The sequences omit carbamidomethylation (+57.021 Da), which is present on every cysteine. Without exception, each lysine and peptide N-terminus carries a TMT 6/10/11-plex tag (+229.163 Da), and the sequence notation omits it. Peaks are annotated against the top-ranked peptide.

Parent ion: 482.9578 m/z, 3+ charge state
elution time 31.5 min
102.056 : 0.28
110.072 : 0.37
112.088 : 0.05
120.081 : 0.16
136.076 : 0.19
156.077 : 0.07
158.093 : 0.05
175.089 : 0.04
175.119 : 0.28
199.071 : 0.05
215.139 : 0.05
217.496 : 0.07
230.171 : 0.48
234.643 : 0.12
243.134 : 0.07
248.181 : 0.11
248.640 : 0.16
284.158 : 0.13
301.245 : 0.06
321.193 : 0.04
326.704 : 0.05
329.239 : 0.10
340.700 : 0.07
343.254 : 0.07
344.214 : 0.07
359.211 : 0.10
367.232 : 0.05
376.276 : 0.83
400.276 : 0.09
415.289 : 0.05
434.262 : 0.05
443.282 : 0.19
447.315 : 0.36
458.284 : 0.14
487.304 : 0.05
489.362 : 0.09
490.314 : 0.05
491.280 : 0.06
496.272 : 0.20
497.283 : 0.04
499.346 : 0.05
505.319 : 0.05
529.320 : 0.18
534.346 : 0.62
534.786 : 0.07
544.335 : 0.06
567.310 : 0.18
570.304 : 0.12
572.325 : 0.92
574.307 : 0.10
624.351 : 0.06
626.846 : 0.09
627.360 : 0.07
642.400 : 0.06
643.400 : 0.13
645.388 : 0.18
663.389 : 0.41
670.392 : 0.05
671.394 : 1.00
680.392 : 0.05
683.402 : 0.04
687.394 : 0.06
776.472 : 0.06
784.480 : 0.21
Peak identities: 102.056 imm E | 215.139 internal IE-28 | 230.171 whole tag | 243.134 internal IE | 344.214 b1 | 376.276 y1 | 415.289 a2 | 443.282 b2 | 447.315 y2 | 534.346 y3 | 544.335 a3 | 572.325 b3 | 643.400 a4 | 663.389 y4 | 671.394 b4 | 776.472 y5 | 784.480 b5
Putative peptide: NVEVIESAK (99%)
Monoisotopic mass: 1445.8495 Da; Mass error: +1.4 ppm; Matched intensity: 56%; Bond coverage: 8 of 8; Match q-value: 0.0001; Measured neutral mass: 1445.852 Da

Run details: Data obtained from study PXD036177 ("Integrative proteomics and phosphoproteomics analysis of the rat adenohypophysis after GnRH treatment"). The sample was prepared from Rattus norvegicus. The sample: material: adenohypophysis; multiplexed conditions: negative control and GnRH (gonadorelin) treated. Enzyme: trypsin. Fragmentation was carried out by HCD, with Q Exactive HF as the instrument.